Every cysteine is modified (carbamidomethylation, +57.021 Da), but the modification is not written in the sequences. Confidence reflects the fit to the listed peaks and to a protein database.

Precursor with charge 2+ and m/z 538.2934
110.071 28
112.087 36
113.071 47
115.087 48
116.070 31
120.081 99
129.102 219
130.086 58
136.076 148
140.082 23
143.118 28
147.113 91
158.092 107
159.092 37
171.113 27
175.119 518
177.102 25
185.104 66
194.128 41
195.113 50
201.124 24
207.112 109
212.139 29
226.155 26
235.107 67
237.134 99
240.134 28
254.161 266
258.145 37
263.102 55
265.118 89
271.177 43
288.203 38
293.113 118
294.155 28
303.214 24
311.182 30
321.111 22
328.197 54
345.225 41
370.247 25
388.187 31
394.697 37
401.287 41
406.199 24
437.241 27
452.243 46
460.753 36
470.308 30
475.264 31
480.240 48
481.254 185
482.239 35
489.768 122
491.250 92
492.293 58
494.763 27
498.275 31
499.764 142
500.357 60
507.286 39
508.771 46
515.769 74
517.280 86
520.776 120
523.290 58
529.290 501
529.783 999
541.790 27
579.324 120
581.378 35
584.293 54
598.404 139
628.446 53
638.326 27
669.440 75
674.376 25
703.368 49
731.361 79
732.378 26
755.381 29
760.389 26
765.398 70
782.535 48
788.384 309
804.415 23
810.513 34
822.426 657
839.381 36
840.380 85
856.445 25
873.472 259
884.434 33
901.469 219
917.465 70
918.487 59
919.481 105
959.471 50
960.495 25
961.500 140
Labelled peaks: 175.119 (y1 +R); 288.203 (y2 +I); 345.225 (y3 +G); 492.293 (y4 +F); 579.324 (y5 +S); 765.398 (y6 +W); 822.426 (y7 +G); 489.768 (y8^2+ +R); 254.161 (b2 +PR); 311.182 (b3 +G); 584.293 (b5 +WS); 731.361 (b6 +F); 788.384 (b7 +G); 394.697 (b7^2+); 901.469 (b8 +I); 158.092 (y1-NH3); 271.177 (y2-NH3); 328.197 (y3-NH3); 475.264 (y4-NH3); 804.415 (y7-H2O); 961.500 (y8-NH3); 481.254 (y8-NH3^2+); 237.134 (b2-NH3); 294.155 (b3-NH3); 480.240 (b4-NH3); 884.434 (b8-NH3); 703.368 (a6); 760.389 (a7); 873.472 (a8); 529.290 (precursor-H2O^2+); 529.783 (precursor-NH3^2+); 143.118 (internal GI-CO); 171.113 (internal GI); 207.112 (internal SF-CO); 235.107 (internal SF); 112.087 (imm(R-NH3)); 120.081 (imm(F)); 159.092 (imm(W))
Leading candidate: PRGWSFGIR - 0.99
Calculated monoisotopic mass: 1074.5723 Da
Explained intensity: 63%
Bond coverage: 8 of 8

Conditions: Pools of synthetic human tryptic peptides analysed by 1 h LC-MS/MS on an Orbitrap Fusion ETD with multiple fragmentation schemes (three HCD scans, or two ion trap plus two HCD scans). Experimental condition: run type: standard. MS2 fragmentation method: HCD. No biological sample was used; the peptides were synthesised.